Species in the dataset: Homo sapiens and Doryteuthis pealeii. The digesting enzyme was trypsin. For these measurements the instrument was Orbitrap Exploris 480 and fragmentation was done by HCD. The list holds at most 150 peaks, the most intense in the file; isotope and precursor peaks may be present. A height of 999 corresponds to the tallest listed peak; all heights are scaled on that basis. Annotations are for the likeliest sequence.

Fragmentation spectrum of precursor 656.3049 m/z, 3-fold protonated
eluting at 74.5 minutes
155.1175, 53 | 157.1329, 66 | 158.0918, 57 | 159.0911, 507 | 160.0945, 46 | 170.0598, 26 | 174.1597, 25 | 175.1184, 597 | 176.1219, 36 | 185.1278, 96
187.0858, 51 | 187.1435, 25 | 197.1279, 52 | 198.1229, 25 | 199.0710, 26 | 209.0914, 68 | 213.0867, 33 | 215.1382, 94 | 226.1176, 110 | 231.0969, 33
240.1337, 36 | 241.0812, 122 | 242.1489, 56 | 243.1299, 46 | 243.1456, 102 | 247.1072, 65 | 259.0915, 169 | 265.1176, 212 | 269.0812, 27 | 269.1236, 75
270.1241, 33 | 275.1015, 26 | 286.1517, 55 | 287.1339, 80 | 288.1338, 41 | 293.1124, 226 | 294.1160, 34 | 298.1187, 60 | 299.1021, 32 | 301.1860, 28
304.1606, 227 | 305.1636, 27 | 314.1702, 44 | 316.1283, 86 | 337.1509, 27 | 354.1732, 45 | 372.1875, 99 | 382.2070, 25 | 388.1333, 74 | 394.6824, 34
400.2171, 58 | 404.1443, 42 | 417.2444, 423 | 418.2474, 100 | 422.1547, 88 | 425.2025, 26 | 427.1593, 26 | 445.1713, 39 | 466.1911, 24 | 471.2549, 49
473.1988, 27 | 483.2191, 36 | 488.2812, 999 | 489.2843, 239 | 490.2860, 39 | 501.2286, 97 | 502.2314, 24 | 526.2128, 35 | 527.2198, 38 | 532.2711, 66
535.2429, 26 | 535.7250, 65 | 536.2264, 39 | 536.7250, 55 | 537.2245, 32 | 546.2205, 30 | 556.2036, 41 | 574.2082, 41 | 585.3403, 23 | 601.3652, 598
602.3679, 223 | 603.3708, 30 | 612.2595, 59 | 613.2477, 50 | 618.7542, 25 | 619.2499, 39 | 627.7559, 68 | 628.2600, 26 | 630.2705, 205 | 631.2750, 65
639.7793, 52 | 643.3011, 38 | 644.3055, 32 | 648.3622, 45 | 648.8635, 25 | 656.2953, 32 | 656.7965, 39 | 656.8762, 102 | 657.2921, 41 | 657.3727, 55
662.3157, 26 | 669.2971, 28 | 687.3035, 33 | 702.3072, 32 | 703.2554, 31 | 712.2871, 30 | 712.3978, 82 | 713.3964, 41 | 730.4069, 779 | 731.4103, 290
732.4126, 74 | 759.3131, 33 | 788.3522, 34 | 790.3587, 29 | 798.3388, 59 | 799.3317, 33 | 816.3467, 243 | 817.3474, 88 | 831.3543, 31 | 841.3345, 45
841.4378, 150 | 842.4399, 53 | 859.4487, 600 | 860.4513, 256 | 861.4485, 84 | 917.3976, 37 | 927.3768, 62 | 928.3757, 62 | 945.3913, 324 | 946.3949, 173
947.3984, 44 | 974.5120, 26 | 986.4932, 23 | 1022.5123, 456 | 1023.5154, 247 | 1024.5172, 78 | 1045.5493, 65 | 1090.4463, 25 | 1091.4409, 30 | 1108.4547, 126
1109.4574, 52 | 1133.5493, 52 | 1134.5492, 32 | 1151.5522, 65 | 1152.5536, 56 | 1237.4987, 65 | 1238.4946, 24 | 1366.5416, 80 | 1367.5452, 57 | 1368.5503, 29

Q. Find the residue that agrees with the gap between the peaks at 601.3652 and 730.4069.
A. They sit 129.0417 apart, and that matches glutamate (E) (residue mass 129.0426).

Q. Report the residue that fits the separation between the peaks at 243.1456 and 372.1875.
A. Observed difference: 129.0419. Matching residue: glutamate (E). Residue mass: 129.0426.

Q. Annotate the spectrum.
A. 157.1329 internal-IA-CO, 158.0918 y1-NH3, 159.0911 imm. W, 160.0945 imm. W+i, 175.1184 y1, 176.1219 y1+i, 185.1278 internal-IA, 226.1176 b2-NH3, 231.0969 internal-EE-CO, 241.0812 internal-EE-H2O, 243.1456 b2, 259.0915 internal-EE, 265.1176 internal-EY-CO, 275.1015 internal-EY-H2O, 286.1517 y2-H2O, 287.1339 y2-NH3, 288.1338 internal-EW-CO, 293.1124 internal-EY, 294.1160 internal-EY+i, 298.1187 internal-EW-H2O, 301.1860 y5²⁺, 304.1606 y2, 305.1636 y2+i, 314.1702 internal-EIA, 316.1283 internal-EW, 354.1732 b3-H2O, 372.1875 b3, 388.1333 internal-EEE, 400.2171 y3-NH3, 404.1443 internal-EYE-H2O, 417.2444 y3, 418.2474 y3+i, 422.1547 internal-EYE, 427.1593 internal-EEW-H2O, 445.1713 internal-EEW, 471.2549 y4-NH3, 473.1988 b7²⁺, 483.2191 b4-H2O, 488.2812 y4, 489.2843 y4+i, 490.2860 y4+2i, 501.2286 b4, 502.2314 b4+i, 546.2205 b8-NH3²⁺, 574.2082 internal-EEEW, 601.3652 y5, 602.3679 y5+i, 603.3708 y5+2i, 612.2595 b5-H2O, 613.2477 b5-NH3, 619.2499 b9²⁺, 630.2705 b5, 631.2750 b5+i, 712.3978 y6-H2O, 713.3964 y6-H2O+i, 730.4069 y6, 731.4103 y6+i, 732.4126 y6+2i, 788.3522 a6, 798.3388 b6-H2O, 816.3467 b6, 817.3474 b6+i, 841.4378 y7-H2O, 842.4399 y7-H2O+i, 859.4487 y7, 860.4513 y7+i, 861.4485 y7+2i, 917.3976 a7, 927.3768 b7-H2O, 928.3757 b7-H2O+i, 945.3913 b7, 946.3949 b7+i, 947.3984 b7+2i, 1022.5123 y8, 1023.5154 y8+i, 1024.5172 y8+2i, 1090.4463 b8-H2O, 1091.4409 b8-H2O+i, 1108.4547 b8, 1109.4574 b8+i, 1133.5493 y9-H2O, 1134.5492 y9-H2O+i, 1151.5522 y9, 1152.5536 y9+i, 1237.4987 b9, 1238.4946 b9+i, 1366.5416 b10, 1367.5452 b10+i, 1368.5503 b10+2i

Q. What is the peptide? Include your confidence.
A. NKEEEWEYEEIALER
Probability correct: 99%

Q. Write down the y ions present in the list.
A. y1, y2, y3, y4, y5, y6, y7, y8 and y9.

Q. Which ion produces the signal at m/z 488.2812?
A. Peak at m/z 488.2812, assigned y4: the last 4 residues (ALER), charge 1+.

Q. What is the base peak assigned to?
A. At m/z 488.2812: y4, corresponding to the last 4 residues (ALER), charge 1+.

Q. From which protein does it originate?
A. Discs large (Dlg, A0A8E6P5C4, Doryteuthis pealeii), residues 184 to 198.